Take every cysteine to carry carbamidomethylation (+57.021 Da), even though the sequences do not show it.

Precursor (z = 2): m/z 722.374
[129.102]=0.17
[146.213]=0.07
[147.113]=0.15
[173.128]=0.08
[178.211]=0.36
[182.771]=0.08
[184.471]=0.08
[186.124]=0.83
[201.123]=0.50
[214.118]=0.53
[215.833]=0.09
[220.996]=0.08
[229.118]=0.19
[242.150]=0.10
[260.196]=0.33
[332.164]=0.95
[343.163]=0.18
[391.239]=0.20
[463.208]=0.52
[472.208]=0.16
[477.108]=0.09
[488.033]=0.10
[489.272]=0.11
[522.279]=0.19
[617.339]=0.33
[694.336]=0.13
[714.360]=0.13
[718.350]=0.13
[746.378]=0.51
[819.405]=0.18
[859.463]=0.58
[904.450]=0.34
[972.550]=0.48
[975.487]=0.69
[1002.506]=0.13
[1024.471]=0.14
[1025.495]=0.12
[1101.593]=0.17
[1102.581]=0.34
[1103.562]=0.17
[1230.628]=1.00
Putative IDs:
1. NVEELIEQGREK	99%
Mods: none; Matched intensity: 50%; Backbone bonds with an ion: 8 of 11; Order taken from the database: N1-V2, G9-E11
Peak identities: 147.113 y1 +K, 489.272 y4 +GRE, 617.339 y5 +Q, 746.378 y6 +E, 859.463 y7 +I, 972.550 y8 +L, 1101.593 y9 +E, 1230.628 y10 +E, 214.118 b2 +NV, 343.163 b3 +E, 472.208 b4 +E, 129.102 y1-H2O, 186.124 a2, 201.123 internal VE-CO, 229.118 internal VE

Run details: The study's record names Spodoptera frugiperda and Trichoplusia ni. Sample conditions: strain: High Five; material: cells; extract: tryptic peptides, high pH reversed-phase prefractionated; method: MaxQuant Andromeda peak list, HCD FTMS. Proteolytic enzyme: trypsin. Fragment peaks have been charge-reduced to 1+ wherever their charge could be determined.